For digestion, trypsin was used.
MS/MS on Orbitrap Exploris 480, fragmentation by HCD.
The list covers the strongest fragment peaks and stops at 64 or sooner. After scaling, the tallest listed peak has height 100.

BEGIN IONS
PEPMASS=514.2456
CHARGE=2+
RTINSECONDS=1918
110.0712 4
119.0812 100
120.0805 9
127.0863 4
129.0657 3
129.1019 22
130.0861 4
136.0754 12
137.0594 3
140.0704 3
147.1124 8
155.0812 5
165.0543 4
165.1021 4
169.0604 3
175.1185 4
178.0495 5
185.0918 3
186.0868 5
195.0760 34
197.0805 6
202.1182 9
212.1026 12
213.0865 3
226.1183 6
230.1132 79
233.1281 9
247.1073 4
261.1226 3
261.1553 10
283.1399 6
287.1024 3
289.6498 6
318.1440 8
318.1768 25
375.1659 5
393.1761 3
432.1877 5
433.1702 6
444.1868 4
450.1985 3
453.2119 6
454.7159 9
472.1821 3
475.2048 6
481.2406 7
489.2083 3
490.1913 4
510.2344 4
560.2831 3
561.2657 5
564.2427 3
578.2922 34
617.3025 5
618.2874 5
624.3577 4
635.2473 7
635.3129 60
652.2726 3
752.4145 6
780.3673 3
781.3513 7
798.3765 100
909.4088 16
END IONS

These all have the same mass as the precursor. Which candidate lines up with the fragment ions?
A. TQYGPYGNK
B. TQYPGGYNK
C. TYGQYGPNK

A. Matching the b and y ions to the spectrum gives 11 for A, 7 for B and 5 for C.

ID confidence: almost certain
Fragment matches: [(127.09, "internal GP-CO"), (129.10, "y1-H2O"), (130.09, "y1-NH3"), (136.08, "Y immonium"), (147.11, "y1"), (155.08, "internal GP"), (202.12, "a2"), (212.10, "b2-H2O"), (213.09, "b2-NH3"), (230.11, "b2"), (233.13, "internal PY-CO"), (261.12, "internal PY"), (261.16, "y2"), (289.65, "y5 2+"), (318.14, "internal YGP"), (318.18, "y3"), (375.17, "b3-H2O"), (393.18, "b3"), (432.19, "b4-H2O"), (433.17, "b4-NH3"), (450.20, "b4"), (481.24, "y4"), (561.27, "y5-NH3"), (578.29, "y5"), (618.29, "y6-NH3"), (635.31, "y6"), (781.35, "y7-NH3"), (798.38, "y7"), (909.41, "y8-NH3")]